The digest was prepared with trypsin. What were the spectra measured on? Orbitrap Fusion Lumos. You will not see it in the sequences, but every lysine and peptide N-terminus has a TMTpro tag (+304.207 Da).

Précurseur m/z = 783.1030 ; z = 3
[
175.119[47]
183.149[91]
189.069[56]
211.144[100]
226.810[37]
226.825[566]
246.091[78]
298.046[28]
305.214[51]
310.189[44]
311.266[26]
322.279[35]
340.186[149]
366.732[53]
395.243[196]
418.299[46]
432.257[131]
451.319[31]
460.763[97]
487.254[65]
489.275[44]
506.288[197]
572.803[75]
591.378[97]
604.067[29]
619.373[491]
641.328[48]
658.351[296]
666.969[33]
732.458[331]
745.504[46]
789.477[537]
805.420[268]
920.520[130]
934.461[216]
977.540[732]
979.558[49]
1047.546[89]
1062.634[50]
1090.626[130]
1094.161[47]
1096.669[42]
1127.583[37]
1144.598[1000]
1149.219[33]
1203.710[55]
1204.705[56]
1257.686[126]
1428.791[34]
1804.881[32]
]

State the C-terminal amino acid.
Residue: arginine (R).

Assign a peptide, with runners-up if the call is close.
SNLIGMGILPLEFPQ[Deamidated]GVTR
How sure: high

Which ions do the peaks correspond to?
y(1)+ at 175.119, LP-CO internal at 183.149, GM internal at 189.069, LP internal at 211.144, GMG internal at 246.091, tag ion at 305.214, PLE internal at 340.186, y(4)+ at 432.257, PLEF internal at 487.254, b(2)+ at 506.288, y(10)++ at 572.803, a(3)+ at 591.378, b(3)+ at 619.373, y(6)-NH3+ at 641.328, y(6)+ at 658.351, b(4)+ at 732.458, b(5)+ at 789.477, y(7)+ at 805.420, b(6)+ at 920.520, y(8)+ at 934.461, b(7)+ at 977.540, y(9)+ at 1047.546, a(8)+ at 1062.634, b(8)+ at 1090.626, y(10)+ at 1144.598, b(9)+ at 1203.710, b(9)+ M+1 at 1204.705, y(11)+ at 1257.686

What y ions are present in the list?
y1, y4, y6, y7, y8, y9, y10 and y11.